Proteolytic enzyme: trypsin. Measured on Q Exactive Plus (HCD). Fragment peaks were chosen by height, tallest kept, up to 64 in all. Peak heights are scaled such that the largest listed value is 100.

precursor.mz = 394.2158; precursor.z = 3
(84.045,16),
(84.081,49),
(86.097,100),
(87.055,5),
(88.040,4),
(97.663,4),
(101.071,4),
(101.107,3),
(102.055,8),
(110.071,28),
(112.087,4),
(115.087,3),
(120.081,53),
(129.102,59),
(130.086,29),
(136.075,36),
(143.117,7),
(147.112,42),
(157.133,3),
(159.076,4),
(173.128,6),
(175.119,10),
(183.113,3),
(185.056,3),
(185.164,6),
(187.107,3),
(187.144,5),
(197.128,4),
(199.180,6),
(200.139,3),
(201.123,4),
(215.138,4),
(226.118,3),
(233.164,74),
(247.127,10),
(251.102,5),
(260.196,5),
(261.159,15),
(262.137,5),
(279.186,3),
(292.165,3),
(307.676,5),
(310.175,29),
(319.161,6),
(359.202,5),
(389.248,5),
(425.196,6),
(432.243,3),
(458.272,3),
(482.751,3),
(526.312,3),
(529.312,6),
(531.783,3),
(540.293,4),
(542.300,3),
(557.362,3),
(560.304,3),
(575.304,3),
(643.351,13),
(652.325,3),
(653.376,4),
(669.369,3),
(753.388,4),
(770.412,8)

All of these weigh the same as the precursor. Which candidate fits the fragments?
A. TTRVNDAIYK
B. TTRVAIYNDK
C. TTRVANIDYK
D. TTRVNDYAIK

C. b and y ions matched to peaks: 5 for A, 7 for B, 9 for C and 5 for D.

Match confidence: near certain, 99%
Ion assignments: 147.11 [y1]; 310.18 [y2]; 425.20 [y3]; 652.33 [y5]; 540.29 [y9 2+]; 359.20 [b3]; 458.27 [b4]; 529.31 [b5]; 643.35 [b6]; 129.10 [y1-H2O]; 130.09 [y1-NH3]; 292.17 [y2-H2O]; 531.78 [y9-NH3 2+]; 84.08 [immonium K-NH3]; 86.10 [immonium L/I]; 87.06 [immonium N]; 88.04 [immonium D]; 101.11 [immonium K]; 112.09 [immonium R-NH3]; 136.08 [immonium Y]